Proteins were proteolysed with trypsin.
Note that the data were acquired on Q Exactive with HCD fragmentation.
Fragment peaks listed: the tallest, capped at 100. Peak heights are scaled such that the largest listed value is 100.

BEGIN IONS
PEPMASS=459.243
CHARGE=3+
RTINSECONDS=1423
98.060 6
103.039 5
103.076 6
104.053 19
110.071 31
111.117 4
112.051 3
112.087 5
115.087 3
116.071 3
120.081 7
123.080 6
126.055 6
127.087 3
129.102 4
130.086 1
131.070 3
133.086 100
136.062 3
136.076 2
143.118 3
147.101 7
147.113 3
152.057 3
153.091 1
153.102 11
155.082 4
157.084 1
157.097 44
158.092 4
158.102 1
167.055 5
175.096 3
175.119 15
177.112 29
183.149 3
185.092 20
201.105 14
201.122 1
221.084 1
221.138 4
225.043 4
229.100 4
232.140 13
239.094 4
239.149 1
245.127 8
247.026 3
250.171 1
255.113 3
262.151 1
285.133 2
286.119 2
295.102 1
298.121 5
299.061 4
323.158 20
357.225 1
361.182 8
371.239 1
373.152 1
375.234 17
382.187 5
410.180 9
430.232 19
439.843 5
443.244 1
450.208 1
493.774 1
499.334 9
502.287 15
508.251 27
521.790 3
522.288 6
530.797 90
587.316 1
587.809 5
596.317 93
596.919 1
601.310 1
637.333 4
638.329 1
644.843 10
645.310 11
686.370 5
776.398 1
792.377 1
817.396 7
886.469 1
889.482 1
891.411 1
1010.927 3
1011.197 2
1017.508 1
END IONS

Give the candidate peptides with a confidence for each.
SPMGPIRFDISR (confident, 99%)

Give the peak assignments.
104.053 (imm M), 112.087 (imm R-NH3), 120.081 (imm F), 127.087 (int(GP-CO)), 155.082 (int(GP)), 157.097 (a(2)+), 158.092 (y(1)-NH3+), 158.102 (a(2)+ M+1), 175.119 (y(1)+), 185.092 (b(2)+), 201.105 (int(PM-CO)), 201.122 (int(IS)), 229.100 (int(PM)), 245.127 (y(2)-NH3+), 262.151 (y(2)+), 286.119 (int(PMG)), 298.121 (b(3)-H2O+), 357.225 (y(3)-H2O+), 373.152 (b(4)+), 375.234 (y(3)+), 430.232 (y(11)+++), 493.774 (y(8)-NH3++), 502.287 (y(8)++), 521.790 (y(9)-H2O++), 522.288 (y(9)-NH3++), 530.797 (y(9)++), 587.316 (y(10)-H2O++), 587.809 (y(10)-NH3++), 596.317 (y(10)++), 601.310 (b(11)++), 637.333 (y(5)+), 644.843 (y(11)++), 776.398 (y(6)-NH3+), 889.482 (y(7)-NH3+)